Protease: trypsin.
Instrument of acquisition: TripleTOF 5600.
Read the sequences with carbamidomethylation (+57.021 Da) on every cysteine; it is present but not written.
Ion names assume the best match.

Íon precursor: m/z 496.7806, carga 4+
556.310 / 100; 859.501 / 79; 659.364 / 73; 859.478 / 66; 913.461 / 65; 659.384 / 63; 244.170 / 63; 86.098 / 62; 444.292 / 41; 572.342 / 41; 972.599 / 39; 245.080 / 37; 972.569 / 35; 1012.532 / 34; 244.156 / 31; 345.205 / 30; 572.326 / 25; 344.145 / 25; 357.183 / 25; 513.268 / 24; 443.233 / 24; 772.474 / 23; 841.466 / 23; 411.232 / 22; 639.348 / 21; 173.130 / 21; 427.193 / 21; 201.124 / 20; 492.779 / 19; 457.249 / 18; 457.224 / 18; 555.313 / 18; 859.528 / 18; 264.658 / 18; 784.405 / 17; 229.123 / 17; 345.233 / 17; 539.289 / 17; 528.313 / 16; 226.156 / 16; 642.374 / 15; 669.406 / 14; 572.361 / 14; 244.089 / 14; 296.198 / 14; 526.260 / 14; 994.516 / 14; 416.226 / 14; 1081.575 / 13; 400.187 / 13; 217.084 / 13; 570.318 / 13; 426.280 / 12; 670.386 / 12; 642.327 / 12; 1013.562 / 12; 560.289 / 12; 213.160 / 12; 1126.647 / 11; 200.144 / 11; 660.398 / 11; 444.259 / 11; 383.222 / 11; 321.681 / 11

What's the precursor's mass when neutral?
The m/z less the proton mass (1.00728), all multiplied by 4, is 1983.093 Da.

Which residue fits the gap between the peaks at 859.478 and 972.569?
Observed difference: 113.091. Matching residue: leucine or isoleucine (L/I). Residue mass: 113.084.

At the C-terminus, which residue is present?
Lysine (K).

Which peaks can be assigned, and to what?
* 244.170 = y2 +PK
* 572.342 = y5 +QVT
* 659.364 = y6 +S
* 859.478 = y8 +SL
* 972.569 = y9 +I
* 443.233 = b4
* 556.310 = b5 +I
* 669.406 = b6 +L
* 784.405 = b7 +D
* 913.461 = b8 +E
* 1012.532 = b9 +V
* 226.156 = y2-H2O
* 555.313 = y5-NH3
* 321.681 = y6-NH3^2+
* 841.466 = y8-H2O
* 539.289 = b5-NH3
* 994.516 = b9-H2O
* 528.313 = a5
* 173.130 = int. IS-CO
* 201.124 = int. IS
* 213.160 = int. VI
* 344.145 = int. DEV
* 86.098 = immonium L/I

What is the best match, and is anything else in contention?
AKNEILDEVISLSQVTPK
How sure: firm
Competing matches: none